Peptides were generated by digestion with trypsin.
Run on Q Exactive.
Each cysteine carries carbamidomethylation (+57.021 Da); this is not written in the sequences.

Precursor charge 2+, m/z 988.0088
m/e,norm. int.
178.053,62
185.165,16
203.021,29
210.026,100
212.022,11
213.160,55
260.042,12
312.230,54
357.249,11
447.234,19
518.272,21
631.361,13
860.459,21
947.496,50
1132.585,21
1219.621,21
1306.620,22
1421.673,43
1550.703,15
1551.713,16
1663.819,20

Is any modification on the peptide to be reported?
None.

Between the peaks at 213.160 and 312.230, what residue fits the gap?
The residue mass of valine (V) is 99.068, which matches the gap of 99.070.

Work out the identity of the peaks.
447.234 [y4] | 518.272 [y5] | 631.361 [y6] | 860.459 [y9] | 947.496 [y10] | 1132.585 [y12] | 1219.621 [y13] | 1306.620 [y14] | 1421.673 [y15] | 1550.703 [y16] | 1663.819 [y17] | 213.160 [b2] | 312.230 [b3] | 185.165 [a2] | 1551.713 [y16 13C]

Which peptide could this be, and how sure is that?
1) IVVLEDSSGQSGTALAGTNR 99%

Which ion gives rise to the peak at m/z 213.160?
The ion observed at m/z 213.160 is b2. It represents the first 2 residues (IV), charge 1+.

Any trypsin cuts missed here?
Count: 0.